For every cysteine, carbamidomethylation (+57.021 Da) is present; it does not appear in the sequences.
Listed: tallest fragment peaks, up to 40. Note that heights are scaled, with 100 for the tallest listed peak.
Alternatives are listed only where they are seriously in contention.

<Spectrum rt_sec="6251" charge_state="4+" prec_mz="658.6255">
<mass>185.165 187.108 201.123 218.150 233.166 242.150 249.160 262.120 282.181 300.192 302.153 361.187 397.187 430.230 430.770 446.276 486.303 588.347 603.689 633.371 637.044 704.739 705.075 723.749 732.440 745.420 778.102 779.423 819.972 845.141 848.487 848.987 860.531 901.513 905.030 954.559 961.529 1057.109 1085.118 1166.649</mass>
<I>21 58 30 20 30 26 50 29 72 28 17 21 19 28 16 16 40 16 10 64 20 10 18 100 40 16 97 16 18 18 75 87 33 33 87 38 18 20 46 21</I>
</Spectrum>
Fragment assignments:
m/z 486.303: y4
m/z 633.371: y5 +F
m/z 732.440: y6 +V
m/z 860.531: y7 +K
m/z 430.770: y7++
m/z 819.972: y14++
m/z 848.487: y15++ +G
m/z 905.030: y16++ +L
m/z 603.689: y16+++
m/z 954.559: y17++ +V
m/z 704.739: y19+++ +GF
m/z 1085.118: y20++ +G
m/z 723.749: y20+++
m/z 1166.649: y21++ +Y
m/z 778.102: y21+++
m/z 187.108: b2 +VS
m/z 300.192: b3 +L
m/z 282.181: b3-H2O
m/z 201.123: internal SL
m/z 262.120: internal GGF
m/z 361.187: internal GGFV
m/z 705.075: y19+++ M+1
m/z 848.987: y15++ M+1
Candidate: VSLYGGFVLGHVRSALDKVFPLTR
Estimated probability: 99%
Chemical formula: C123H195N33O31; Precursor mass error: +1.2 ppm; Share of listed intensity explained: 73%; Backbone bonds with an ion: 12 of 23; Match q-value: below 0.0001; Source protein: Putative DNA-binding domain-containing protein (MXAN_4954, Q1D2L3); Position in protein: 88-111; Taxon: Myxococcus xanthus; Neutral mass: 2630.473 Da; Order not fixed by the main ion series: V1-S2, G6-F7, H11-D17, P21-R24

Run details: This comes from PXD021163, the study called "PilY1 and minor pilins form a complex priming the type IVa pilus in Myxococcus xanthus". Taxon: Myxococcus xanthus DK 1622. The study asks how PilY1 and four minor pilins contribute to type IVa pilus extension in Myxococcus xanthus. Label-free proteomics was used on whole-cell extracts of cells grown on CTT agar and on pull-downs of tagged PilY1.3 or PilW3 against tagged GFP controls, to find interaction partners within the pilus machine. Sample conditions: strain: DK1622 derivative. The protein sample was treated with trypsin for digestion. Spectra were acquired on Q Exactive.